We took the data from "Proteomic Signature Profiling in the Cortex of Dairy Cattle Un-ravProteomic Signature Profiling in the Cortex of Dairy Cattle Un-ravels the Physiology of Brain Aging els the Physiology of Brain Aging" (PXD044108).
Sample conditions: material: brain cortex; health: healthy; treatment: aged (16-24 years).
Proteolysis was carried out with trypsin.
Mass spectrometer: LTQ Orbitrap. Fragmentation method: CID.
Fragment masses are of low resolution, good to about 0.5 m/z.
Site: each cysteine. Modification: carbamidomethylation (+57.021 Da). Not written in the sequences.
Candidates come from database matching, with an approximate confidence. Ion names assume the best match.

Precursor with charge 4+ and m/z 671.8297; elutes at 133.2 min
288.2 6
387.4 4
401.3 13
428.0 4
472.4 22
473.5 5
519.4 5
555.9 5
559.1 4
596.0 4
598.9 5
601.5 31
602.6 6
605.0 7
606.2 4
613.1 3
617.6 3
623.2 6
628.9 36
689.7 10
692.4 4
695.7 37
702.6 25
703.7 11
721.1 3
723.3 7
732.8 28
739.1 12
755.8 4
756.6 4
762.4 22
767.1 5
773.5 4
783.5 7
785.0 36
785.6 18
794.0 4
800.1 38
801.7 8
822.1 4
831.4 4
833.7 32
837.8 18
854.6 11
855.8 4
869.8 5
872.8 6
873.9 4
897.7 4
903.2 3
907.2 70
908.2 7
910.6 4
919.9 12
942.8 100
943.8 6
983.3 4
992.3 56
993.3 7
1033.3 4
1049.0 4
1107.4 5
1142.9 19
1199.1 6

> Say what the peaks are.
288.2 (y2 +IR), 401.3 (y3 +L), 472.4 (y4 +A), 601.5 (y5 +E), 702.6 (y6 +T), 801.7 (y7 +V), 785.0 (b13^2), 833.7 (b14^2 +P), 907.2 (b15^2 +F), 942.8 (b16^2 +A), 628.9 (b16^3), 992.3 (b17^2 +V), 695.7 (b18^3 +T), 1142.9 (b20^2 +EA), 762.4 (b20^3), 1199.1 (b21^2 +L), 800.1 (b21^3), 837.8 (b22^3 +I), 783.5 (y7-H2O), 854.6 (y8-H2O), 732.8 (b19-H2O^3 or b19-NH3^3), 473.5 (y4+i), 602.6 (y5+i), 703.7 (y6+i)

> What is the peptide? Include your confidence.
GYFEDRRPSANCDPFAVTEALIR
Match probability: 99%
Next best: nothing close

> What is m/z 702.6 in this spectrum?
The peak at m/z 702.6 comes from y6, that is, the last 6 residues (TEALIR), charge 1+.

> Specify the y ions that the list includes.
y2, y3, y4, y5, y6 and y7.

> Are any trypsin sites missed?
The count is 1, after R6.